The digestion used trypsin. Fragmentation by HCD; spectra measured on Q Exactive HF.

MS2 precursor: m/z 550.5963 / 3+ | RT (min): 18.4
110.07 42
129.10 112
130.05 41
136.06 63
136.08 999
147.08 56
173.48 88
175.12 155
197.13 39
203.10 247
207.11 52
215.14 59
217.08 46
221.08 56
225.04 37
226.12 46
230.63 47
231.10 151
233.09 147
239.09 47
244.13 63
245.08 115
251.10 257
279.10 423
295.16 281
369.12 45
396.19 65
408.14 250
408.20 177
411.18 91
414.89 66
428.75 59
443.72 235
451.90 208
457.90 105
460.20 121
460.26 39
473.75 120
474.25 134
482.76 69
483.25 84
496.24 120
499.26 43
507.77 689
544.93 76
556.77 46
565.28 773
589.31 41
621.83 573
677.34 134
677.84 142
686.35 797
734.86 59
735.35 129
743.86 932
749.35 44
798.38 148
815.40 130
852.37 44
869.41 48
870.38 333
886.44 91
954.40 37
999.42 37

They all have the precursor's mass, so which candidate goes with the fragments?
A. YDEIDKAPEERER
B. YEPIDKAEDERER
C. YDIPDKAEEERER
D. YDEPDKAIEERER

YDEIDKAPEERER, candidate A. How many b and y ions does each candidate match? 16 for A, 6 for B, 8 for C and 10 for D.

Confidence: confident
Fragment matches:
136.08 → immonium Y
175.12 → y1
217.08 → internal DE-CO
230.63 → y3^2
244.13 → internal DK
245.08 → internal DE
251.10 → a2
279.10 → b2
295.16 → y4^2
408.14 → b3
408.20 → y6^2
414.89 → y10^3
443.72 → y7^2
457.90 → y11^3
460.26 → y3
496.24 → y12^3
499.26 → y8-NH3^2
507.77 → y8^2
544.93 → parent-NH3^3
556.77 → y9-NH3^2
565.28 → y9^2
589.31 → y4
621.83 → y10^2
677.34 → y11-H2O^2
677.84 → y11-H2O^2 iso1
686.35 → y11^2
734.86 → y12-H2O^2
735.35 → y12-NH3^2
743.86 → y12^2
798.38 → y6-NH3
815.40 → y6
869.41 → y7-NH3
886.44 → y7